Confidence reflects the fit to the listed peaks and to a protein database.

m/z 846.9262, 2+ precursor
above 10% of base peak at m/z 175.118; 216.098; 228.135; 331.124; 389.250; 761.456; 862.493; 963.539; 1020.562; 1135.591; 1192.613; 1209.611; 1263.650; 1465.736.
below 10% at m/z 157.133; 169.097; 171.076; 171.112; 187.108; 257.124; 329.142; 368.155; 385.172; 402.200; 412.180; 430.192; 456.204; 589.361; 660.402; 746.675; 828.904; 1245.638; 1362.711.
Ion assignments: 175.118 y(1) +R, 389.250 y(3) +LT, 589.361 y(5) +TV, 660.402 y(6) +A, 761.456 y(7) +T, 862.493 y(8) +T, 963.539 y(9) +T, 1020.562 y(10) +G, 1135.591 y(11) +D, 1192.613 y(12) +G, 1263.650 y(13) +A, 1362.711 y(14) +V, 216.098 b(2) +TN, 331.124 b(3) +D, 430.192 b(4) +V, 1245.638 y(13)-H2O, 412.180 b(4)-H2O, 402.200 a(4), 171.112 internal-VA, 228.135 internal-VAG, 329.142 internal-NDV
Peptide: TNDVAGDGTTTATVLTR
Chance of being right: 0.99
Mods: none; Intensity explained: 85%; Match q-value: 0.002; Residues the ladder does not order: T1-N2, T13-V14, L15-T16

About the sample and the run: Proteins were proteolysed with trypsin. The instrument used was Orbitrap Fusion.